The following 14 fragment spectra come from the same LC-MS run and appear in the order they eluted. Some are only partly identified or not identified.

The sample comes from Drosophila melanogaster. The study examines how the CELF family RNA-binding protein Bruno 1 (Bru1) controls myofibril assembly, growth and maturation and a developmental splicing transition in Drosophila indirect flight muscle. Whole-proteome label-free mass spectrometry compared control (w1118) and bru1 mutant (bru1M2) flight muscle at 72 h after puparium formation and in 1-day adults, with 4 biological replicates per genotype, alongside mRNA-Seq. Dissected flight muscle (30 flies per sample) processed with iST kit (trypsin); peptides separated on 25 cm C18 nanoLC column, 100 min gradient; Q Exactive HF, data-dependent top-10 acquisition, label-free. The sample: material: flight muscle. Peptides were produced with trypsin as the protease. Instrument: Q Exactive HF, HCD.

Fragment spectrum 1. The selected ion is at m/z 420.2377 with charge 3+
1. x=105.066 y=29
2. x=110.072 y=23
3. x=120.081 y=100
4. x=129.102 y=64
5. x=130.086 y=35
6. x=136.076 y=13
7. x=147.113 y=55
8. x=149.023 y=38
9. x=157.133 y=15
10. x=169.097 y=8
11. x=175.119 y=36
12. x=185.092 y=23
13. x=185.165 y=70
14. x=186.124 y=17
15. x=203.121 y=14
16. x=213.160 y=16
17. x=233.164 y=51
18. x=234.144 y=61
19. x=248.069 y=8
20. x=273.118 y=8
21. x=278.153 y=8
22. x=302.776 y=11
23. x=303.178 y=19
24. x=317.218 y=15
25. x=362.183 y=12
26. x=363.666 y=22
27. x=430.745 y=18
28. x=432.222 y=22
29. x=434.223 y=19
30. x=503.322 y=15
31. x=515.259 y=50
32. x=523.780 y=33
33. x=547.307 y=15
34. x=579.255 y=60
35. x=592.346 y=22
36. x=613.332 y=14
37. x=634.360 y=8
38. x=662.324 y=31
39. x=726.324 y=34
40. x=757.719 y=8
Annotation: 129.10 (y_1-18); 130.09 (y_1-17); 147.11 (y_1); 185.17 (a_2); 213.16 (b_2); 234.14 (y_2); 430.75 (y_7^2+); 434.22 (y_4); 515.26 (y_9-17^2+); 523.78 (y_9^2+); 547.31 (y_5)
First choice: VLADK[+57.0215]QLAESK, likely, 70%

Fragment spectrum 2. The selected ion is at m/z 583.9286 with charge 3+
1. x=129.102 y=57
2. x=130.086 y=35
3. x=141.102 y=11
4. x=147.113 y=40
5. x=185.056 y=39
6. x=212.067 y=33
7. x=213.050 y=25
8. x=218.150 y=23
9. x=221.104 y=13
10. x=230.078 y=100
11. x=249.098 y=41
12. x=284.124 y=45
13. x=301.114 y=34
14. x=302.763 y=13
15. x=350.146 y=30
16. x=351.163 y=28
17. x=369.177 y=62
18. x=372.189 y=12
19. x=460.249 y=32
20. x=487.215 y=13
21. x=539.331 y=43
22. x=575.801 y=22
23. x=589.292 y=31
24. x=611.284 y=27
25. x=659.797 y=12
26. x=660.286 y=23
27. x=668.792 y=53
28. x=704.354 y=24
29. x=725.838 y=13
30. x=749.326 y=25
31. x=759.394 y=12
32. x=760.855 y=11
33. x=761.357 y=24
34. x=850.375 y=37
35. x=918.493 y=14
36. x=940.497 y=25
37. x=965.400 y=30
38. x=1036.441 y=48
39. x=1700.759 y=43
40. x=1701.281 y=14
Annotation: 129.10 (y_1-18); 130.09 (y_1-17); 147.11 (y_1); 212.07 (b_2-18); 213.05 (b_2-17); 218.15 (y_2); 230.08 (b_2); 301.11 (b_3); 372.19 (internal DK[+57.0215]A); 460.25 (y_4); 487.22 (internal DK[+57.0215]AD); 589.29 (y_5); 611.28 (y_10^2+); 659.80 (y_11-18^2+); 660.29 (y_11-17^2+); 668.79 (y_11^2+); 749.33 (y_6); 760.86 (y_13^2+); 850.38 (y_7); 965.40 (y_8); 1036.44 (y_9)
First choice: DNAIDK[+57.0215]ADTC[+57.0215]ENQAK, likely, 75%

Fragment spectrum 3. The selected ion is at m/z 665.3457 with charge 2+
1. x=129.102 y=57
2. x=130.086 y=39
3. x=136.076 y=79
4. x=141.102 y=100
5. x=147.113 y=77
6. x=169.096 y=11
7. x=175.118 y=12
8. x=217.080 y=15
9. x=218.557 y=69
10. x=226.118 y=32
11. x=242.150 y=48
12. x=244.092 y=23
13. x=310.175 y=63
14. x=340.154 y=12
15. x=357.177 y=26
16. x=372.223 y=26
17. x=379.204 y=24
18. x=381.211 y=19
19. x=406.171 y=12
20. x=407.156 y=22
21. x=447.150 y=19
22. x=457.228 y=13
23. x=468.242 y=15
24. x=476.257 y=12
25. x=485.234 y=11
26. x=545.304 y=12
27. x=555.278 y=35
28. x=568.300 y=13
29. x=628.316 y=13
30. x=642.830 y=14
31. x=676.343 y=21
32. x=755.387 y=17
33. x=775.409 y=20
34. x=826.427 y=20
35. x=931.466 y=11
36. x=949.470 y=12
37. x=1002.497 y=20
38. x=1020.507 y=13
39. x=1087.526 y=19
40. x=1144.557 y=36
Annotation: 129.10 (y_1-18); 130.09 (y_1-17); 136.08 (Y immonium); 147.11 (y_1); 226.12 (b_2-17); 310.18 (y_2); 379.20 (b_8-18^2+); 381.21 (y_3); 468.24 (y_4); 555.28 (y_5); 676.34 (b_7); 755.39 (y_7); 775.41 (b_8); 826.43 (y_8); 931.47 (b_10-18); 949.47 (b_10); 1002.50 (b_11-18); 1020.51 (b_11); 1087.53 (y_11); 1144.56 (y_12)
First choice: K[+57.0215]GGGFATVSSAYK, toss-up, 50%; alternatively [+57.0215]-KGGGFATVSSAYK, long shot, 25%
The doubt is over which residue is modified.

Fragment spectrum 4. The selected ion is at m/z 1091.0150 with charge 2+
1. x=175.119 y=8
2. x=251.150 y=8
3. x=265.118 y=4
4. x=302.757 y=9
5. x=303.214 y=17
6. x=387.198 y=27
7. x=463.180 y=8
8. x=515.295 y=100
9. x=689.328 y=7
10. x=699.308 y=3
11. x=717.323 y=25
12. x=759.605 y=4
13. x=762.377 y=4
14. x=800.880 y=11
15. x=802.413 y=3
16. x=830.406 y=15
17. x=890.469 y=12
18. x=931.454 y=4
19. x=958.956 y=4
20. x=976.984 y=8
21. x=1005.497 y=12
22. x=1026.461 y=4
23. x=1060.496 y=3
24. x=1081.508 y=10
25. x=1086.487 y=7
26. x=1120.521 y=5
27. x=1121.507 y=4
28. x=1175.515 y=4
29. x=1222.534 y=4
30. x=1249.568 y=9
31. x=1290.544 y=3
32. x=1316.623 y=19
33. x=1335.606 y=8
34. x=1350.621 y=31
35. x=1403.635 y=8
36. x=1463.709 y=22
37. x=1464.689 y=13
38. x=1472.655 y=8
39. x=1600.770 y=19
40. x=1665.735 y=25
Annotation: 251.15 (internal HL); 265.12 (b_2); 303.21 (y_2); 463.18 (b_4-18); 515.30 (y_4); 689.33 (a_6); 699.31 (b_6-18); 717.32 (b_6); 800.88 (y_13^2+); 802.41 (a_7); 830.41 (b_7); 890.47 (y_7); 931.45 (b_8); 1005.50 (y_8); 1060.50 (b_9); 1081.51 (precursor-18^2+); 1120.52 (y_9); 1175.52 (b_10); 1249.57 (y_10); 1290.54 (b_11); 1350.62 (y_11); 1403.64 (b_12); 1463.71 (y_12); 1600.77 (y_13); 1665.74 (b_14)
First choice: YTSEVHLTEDDLFDPDRK selected as M+1, near certain, 99%
Monoisotopic mass: 2179.0069 Da
Explained intensity: 74%

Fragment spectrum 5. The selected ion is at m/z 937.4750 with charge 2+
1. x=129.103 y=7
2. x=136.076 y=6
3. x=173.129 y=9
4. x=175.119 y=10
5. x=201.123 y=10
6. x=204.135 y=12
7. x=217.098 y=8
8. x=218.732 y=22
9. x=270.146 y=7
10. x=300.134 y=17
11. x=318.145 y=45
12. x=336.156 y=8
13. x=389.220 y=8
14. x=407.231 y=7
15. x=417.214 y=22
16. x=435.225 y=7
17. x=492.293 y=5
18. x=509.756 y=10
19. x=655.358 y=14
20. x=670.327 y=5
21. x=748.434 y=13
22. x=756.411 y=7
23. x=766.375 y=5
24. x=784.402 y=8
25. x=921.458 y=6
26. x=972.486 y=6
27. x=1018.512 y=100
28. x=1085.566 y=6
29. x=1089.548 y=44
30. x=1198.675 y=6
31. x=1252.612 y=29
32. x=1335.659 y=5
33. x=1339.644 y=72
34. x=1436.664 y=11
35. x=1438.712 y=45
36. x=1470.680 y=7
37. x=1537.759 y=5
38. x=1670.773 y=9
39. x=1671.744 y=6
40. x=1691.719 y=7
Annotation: 136.08 (Y immonium); 173.13 (internal TV-28); 175.12 (y_1); 201.12 (internal TV); 217.10 (b_2-18); 318.15 (b_3-18); 336.16 (b_3); 407.23 (a_4); 417.21 (b_4-18); 435.23 (b_4); 492.29 (y_4); 509.76 (y_8^2+); 655.36 (y_5); 670.33 (y_11^2+); 766.38 (b_7-18); 921.46 (y_7); 1018.51 (y_8); 1089.55 (b_10); 1252.61 (y_10); 1339.64 (y_11); 1438.71 (y_12)
First choice: FSTVVSYAPHEYGFLR selected as M+1, near certain, 99%
Monoisotopic mass: 1871.9206 Da
Explained intensity: 73%

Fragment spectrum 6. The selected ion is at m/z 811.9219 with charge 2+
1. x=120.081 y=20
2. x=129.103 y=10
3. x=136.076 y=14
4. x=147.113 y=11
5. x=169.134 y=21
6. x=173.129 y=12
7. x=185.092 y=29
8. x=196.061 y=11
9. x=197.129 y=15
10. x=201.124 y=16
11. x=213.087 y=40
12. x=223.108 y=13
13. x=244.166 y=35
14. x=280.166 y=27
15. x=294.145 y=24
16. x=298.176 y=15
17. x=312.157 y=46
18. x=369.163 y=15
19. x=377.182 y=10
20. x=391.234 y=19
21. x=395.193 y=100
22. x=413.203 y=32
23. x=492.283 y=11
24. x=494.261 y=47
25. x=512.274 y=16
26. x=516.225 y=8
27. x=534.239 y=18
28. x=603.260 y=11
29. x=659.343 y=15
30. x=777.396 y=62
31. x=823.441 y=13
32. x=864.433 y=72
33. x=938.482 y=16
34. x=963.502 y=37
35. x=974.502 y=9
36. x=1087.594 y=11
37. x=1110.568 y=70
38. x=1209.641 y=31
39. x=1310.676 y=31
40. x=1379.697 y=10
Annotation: 120.08 (F immonium); 129.10 (y_1-18); 147.11 (y_1); 169.13 (internal PV-28); 173.13 (internal VT-28); 185.09 (a_2); 197.13 (internal PV); 201.12 (internal VT); 213.09 (b_2); 244.17 (y_2); 280.17 (internal PVT-18); 294.15 (b_3-18); 298.18 (internal PVT); 312.16 (b_3); 391.23 (y_3); 395.19 (b_4-18); 413.20 (b_4); 492.28 (y_4); 494.26 (b_5-18); 512.27 (b_5); 534.24 (internal PGMTF); 659.34 (b_6); 777.40 (y_7); 864.43 (y_8); 963.50 (y_9); 1110.57 (y_10); 1209.64 (y_11); 1310.68 (y_12)
First choice: DPVTVFVSPGMTFPK selected as M+1, near certain, 99%
Monoisotopic mass: 1620.8222 Da
Explained intensity: 86%

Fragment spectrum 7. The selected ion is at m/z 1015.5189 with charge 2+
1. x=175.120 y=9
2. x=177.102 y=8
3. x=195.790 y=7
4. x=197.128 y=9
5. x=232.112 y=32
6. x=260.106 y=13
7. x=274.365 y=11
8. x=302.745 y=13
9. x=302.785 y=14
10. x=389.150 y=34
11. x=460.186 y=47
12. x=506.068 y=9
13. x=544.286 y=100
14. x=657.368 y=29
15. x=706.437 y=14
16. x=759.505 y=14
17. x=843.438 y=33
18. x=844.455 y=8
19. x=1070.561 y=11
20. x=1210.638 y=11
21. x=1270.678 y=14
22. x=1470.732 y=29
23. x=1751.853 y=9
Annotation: 232.11 (a_2); 260.11 (b_2); 389.15 (b_3); 460.19 (b_4); 544.29 (y_5); 657.37 (y_6); 843.44 (y_8); 1070.56 (y_10); 1270.68 (y_12)
First choice: C[+57.0215]VEAVAESLNLGELPGGWK selected as M+1, very likely, 90%
Monoisotopic mass: 2027.9986 Da
Explained intensity: 65%

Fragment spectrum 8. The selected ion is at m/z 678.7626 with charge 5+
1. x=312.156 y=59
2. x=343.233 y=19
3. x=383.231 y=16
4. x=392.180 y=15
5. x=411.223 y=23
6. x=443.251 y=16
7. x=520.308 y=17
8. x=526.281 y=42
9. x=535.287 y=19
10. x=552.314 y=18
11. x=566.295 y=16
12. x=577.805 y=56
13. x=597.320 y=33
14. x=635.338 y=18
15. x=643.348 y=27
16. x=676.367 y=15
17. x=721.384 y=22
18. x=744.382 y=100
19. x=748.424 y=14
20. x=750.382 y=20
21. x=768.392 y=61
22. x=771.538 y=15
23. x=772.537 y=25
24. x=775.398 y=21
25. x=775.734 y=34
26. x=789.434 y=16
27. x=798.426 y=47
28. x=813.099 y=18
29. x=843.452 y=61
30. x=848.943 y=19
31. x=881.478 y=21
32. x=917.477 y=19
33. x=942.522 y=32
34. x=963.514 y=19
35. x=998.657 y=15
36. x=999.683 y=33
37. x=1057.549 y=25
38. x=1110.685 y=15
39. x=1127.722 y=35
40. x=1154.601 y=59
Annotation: none made
First choice: no peptide assigned

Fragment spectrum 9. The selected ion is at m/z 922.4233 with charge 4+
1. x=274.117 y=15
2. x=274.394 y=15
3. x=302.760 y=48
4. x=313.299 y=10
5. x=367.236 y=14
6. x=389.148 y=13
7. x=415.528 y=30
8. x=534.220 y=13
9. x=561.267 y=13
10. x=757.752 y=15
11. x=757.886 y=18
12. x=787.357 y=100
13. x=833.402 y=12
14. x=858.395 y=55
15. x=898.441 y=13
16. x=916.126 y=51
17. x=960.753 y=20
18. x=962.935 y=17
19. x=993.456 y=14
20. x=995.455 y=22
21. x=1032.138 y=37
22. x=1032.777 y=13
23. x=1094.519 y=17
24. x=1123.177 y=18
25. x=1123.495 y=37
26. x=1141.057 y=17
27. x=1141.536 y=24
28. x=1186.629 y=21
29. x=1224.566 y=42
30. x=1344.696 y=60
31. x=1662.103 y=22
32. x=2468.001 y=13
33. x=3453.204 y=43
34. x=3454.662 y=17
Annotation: 389.15 (internal SWD); 561.27 (y_5); 787.36 (y_7); 833.40 (y_15^2+); 858.40 (y_8); 993.46 (y_26^3+); 995.46 (y_9); 1123.50 (y_10); 1224.57 (y_11)
First choice: GFLSWDVSDC[+57.0215]HVDLEEELNTITQHAPEGEEAR selected as M+3, likely, 65%; alternatively GFLSWDVSDC[+57.0215]HVDLEEELN[+0.9840]TITQHAPEGEEAR selected as M+2, long shot, 25%
The 1 Da shift has two readings: isotope or deamidation.

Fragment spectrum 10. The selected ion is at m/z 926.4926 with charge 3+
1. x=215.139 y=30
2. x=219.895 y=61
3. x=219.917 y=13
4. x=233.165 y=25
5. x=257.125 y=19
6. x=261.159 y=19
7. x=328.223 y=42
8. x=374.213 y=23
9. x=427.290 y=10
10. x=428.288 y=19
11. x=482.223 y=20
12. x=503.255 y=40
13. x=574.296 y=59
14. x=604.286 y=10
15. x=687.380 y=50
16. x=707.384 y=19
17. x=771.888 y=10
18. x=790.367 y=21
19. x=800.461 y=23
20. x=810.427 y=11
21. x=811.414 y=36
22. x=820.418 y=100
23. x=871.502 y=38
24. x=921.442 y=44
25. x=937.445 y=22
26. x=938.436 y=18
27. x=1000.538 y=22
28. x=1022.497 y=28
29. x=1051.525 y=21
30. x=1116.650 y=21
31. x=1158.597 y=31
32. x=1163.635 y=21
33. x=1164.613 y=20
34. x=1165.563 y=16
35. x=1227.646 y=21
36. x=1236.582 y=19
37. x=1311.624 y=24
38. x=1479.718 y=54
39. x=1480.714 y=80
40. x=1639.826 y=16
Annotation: 215.14 (b_2); 328.22 (b_3); 374.21 (y_3); 427.29 (b_4); 482.22 (internal PPTGE); 503.26 (y_4); 574.30 (y_5); 687.38 (y_6); 771.89 (y_15^2+); 800.46 (y_7); 810.43 (b_7); 811.41 (y_16-18^2+); 820.42 (y_16^2+); 871.50 (y_8); 1000.54 (y_9); 1158.60 (y_11); 1639.83 (y_16)
First choice: TLLVYGYVLDPPTGEGTEALLAEAQR selected as M+1, near certain, 99%
Monoisotopic mass: 2775.4331 Da
Explained intensity: 48%

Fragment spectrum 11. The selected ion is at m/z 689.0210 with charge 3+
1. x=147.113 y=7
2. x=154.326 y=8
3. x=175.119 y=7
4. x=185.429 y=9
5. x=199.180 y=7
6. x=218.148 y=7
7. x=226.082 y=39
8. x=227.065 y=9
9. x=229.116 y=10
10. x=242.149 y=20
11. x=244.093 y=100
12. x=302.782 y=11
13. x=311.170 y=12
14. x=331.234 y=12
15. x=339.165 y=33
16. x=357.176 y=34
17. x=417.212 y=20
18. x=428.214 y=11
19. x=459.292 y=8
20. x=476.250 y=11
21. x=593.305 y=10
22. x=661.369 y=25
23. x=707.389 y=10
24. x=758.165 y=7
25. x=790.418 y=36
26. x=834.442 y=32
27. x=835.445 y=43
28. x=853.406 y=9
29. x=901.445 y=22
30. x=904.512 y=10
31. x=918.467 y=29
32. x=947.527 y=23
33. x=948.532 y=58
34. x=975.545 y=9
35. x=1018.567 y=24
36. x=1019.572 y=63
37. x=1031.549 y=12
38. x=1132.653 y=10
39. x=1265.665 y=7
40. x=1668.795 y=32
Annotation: 147.11 (y_1); 218.15 (y_2); 226.08 (b_2-18); 227.07 (b_2-17); 242.15 (internal QL); 244.09 (b_2); 331.23 (y_3); 339.17 (b_3-18); 357.18 (b_3); 428.21 (b_4); 459.29 (y_4); 476.25 (internal AYLQ); 661.37 (y_6); 790.42 (y_7); 853.41 (b_9-17); 901.45 (y_8-17); 918.47 (y_8); 1031.55 (y_9); 1265.67 (y_11)
First choice: DQLASNGLAYLQEMAQLAK selected as M+1, very likely, 90%; alternatively DQLASN[+0.9840]GLAYLQEMAQLAK, long shot, 10%
The 1 Da shift has two readings: isotope or deamidation.
Monoisotopic mass: 2063.0357 Da
Explained intensity: 51%

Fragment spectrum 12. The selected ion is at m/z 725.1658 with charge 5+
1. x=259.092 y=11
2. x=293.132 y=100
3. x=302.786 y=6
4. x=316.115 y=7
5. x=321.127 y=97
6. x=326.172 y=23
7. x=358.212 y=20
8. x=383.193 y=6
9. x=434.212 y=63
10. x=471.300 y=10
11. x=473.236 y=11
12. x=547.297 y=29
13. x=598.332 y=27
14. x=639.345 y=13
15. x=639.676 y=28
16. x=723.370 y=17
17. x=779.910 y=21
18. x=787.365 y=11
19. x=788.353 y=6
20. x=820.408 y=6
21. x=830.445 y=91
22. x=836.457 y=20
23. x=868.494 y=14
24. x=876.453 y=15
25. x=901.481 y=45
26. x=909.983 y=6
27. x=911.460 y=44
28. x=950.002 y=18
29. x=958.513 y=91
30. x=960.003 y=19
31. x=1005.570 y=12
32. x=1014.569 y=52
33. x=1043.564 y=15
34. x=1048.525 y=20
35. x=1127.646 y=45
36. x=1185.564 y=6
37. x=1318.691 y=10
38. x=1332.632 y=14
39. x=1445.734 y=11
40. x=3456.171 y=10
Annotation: 316.12 (internal EEG); 326.17 (b_3-18); 358.21 (internal LPF); 471.30 (internal LPFL); 473.24 (b_4-18); 598.33 (y_5); 639.35 (y_16^3+); 639.68 (y_16^3+ 13C); 723.37 (y_12^2+); 779.91 (y_13^2+); 787.37 (b_7-18); 788.35 (b_7-17); 836.46 (y_14^2+); 901.48 (y_15-17^2+); 909.98 (y_15^2+); 911.46 (y_8); 950.00 (y_16-17^2+); 958.51 (y_16^2+); 1043.56 (y_18^2+); 1048.53 (y_9); 1185.56 (y_10); 1332.63 (y_11); 1445.73 (y_12)
First choice: EITFENAEELTEEGLPFLILFHHPTDHNSIK selected as M+1, very likely, 90%
Monoisotopic mass: 3619.7835 Da
Explained intensity: 45%

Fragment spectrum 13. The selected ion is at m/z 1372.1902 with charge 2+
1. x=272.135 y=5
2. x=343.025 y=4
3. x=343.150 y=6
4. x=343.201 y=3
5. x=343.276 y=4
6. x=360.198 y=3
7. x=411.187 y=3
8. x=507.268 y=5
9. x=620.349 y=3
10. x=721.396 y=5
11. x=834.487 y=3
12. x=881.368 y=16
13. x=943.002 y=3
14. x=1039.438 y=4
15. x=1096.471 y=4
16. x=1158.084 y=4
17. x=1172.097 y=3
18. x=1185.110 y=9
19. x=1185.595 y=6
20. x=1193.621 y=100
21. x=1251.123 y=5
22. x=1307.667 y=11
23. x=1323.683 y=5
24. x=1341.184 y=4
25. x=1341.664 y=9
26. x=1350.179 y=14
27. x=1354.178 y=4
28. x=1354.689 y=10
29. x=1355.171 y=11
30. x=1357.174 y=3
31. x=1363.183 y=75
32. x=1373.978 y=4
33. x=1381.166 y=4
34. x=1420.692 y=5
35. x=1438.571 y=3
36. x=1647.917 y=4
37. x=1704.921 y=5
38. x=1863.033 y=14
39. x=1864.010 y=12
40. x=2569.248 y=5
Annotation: 272.14 (y_2-17); 360.20 (y_3); 411.19 (b_4-18); 507.27 (y_4); 620.35 (y_5); 721.40 (y_6); 834.49 (y_7); 881.37 (b_8); 1039.44 (b_10); 1096.47 (b_11); 1158.08 (y_21^2+); 1185.11 (y_22-17^2+); 1193.62 (y_22^2+); 1251.12 (y_23^2+); 1307.67 (y_24^2+); 1363.18 (precursor-18^2+); 1647.92 (y_14); 1704.92 (y_15); 1863.03 (y_17); 2569.25 (b_24)
First choice: ELDAMLGEASGPINFTQLLTLFANR with a sodium ion in place of a proton (+21.982 Da); the site is not settled, very likely, 90%

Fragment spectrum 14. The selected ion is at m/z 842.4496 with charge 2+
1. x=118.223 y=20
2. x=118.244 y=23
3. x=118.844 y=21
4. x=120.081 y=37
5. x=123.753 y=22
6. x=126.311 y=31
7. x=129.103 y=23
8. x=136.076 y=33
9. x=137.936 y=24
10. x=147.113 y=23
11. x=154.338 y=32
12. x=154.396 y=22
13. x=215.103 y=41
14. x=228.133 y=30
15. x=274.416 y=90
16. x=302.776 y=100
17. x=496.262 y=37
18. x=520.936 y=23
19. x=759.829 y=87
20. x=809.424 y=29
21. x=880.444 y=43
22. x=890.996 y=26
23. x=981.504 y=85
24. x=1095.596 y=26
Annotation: 120.08 (F immonium); 129.10 (y_1-18); 147.11 (y_1); 215.10 (b_2); 496.26 (y_4); 809.42 (y_7); 880.44 (y_8); 981.50 (y_9)
First choice: VDLNFLTAIAEMFAK selected as M+1, very likely, 90%
Monoisotopic mass: 1681.8749 Da
Explained intensity: 34%